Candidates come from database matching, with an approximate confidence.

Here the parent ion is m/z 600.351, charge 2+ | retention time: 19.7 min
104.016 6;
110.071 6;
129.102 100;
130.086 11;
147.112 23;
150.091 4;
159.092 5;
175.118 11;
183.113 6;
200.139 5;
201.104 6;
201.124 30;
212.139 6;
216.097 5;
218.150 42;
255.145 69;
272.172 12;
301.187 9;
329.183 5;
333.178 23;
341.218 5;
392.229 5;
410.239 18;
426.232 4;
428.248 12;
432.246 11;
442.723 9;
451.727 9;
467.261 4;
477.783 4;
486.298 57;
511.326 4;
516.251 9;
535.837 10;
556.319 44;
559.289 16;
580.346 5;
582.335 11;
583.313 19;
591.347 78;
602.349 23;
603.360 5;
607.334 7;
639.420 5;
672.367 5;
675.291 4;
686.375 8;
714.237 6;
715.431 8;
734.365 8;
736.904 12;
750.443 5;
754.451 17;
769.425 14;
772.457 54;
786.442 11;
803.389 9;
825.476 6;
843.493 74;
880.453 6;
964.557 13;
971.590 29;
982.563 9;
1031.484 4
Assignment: EVKAGLGLVDAK (confidence 0.90)
Molecular formula: C53H94N14O17 | Share of listed intensity explained: 64% | Backbone bonds with an ion: 10 of 11 | Protein match: Large ribosomal subunit protein bL12 (rplL, B2UQY3) | Residues: 77-88 | Precursor neutral mass: 1198.687 Da | Residues the ladder does not order: G7-L8
Annotation: 147.112 [y1]; 218.150 [y2]; 333.178 [y3]; 432.246 [y4]; 602.349 [y6]; 715.431 [y7]; 772.457 [y8]; 843.493 [y9]; 971.590 [y10]; 486.298 [y10(2+)]; 535.837 [y11(2+)]; 428.248 [b4]; 982.563 [b10]; 129.102 [y1-H2O]; 130.086 [y1-NH3]; 200.139 [y2-H2O]; 754.451 [y8-H2O]; 825.476 [y9-H2O]; 477.783 [y10-NH3(2+)]; 410.239 [b4-H2O]; 467.261 [b5-H2O]; 580.346 [b6-H2O]; 750.443 [b8-H2O]; 964.557 [b10-H2O]; 201.124 [a2]; 591.347 [p-H2O(2+)]; 341.218 [int(GLGL)]

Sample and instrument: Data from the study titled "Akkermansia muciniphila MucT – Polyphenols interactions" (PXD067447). Taxon: Akkermansia muciniphila ATCC BAA-835. Conditions of this sample: strain: MucT (ATCC BAA-835); material: cells; medium: basal medium; treatment: vehicle control; time: 12 h. The protease here was trypsin. MS instrument: Orbitrap Exploris 480 | fragmentation: HCD.